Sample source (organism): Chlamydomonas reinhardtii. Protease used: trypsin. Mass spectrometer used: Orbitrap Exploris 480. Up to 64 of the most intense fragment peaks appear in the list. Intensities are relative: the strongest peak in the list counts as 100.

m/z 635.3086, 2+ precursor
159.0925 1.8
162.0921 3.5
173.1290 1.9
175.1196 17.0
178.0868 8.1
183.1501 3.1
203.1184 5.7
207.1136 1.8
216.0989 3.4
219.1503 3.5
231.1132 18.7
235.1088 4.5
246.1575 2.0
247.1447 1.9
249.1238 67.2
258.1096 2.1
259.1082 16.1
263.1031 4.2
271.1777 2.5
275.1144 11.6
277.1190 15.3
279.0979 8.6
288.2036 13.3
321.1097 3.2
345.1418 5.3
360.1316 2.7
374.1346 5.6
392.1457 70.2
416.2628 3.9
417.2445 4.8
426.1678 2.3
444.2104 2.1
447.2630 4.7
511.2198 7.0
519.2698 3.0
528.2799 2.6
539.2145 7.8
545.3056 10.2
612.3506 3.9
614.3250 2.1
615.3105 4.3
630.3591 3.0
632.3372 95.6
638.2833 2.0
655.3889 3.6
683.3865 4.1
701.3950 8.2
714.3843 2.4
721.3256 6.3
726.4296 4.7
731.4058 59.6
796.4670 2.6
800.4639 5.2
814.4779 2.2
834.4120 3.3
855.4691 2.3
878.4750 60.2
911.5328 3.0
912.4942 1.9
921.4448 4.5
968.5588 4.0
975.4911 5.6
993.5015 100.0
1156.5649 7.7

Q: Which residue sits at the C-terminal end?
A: R (arginine).

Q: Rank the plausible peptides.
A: [Acetyl]-AYDFVSQEIR 85% or something else 15%

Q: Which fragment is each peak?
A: 175.1196 y1 | 216.0989 internal SQ | 219.1503 internal FV-CO | 235.1088 internal DF-CO | 247.1447 internal FV | 249.1238 a2 | 258.1096 internal QE | 259.1082 b2-H2O | 263.1031 internal DF | 271.1777 y2-NH3 | 277.1190 b2 | 279.0979 internal YD | 288.2036 y2 | 345.1418 internal SQE | 374.1346 b3-H2O | 392.1457 b3 | 417.2445 y3 | 426.1678 internal YDF | 444.2104 internal VSQE | 511.2198 a4 | 528.2799 y4-NH3 | 539.2145 b4 | 545.3056 y4 | 614.3250 y5-H2O | 615.3105 y5-NH3 | 632.3372 y5 | 638.2833 b5 | 714.3843 y6-NH3 | 731.4058 y6 | 878.4750 y7 | 975.4911 y8-H2O | 993.5015 y8 | 1156.5649 y9

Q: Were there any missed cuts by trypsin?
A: No missed cleavages.

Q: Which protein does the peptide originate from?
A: Photosystem II D2 protein (psbD, P06007), residues 295 to 304.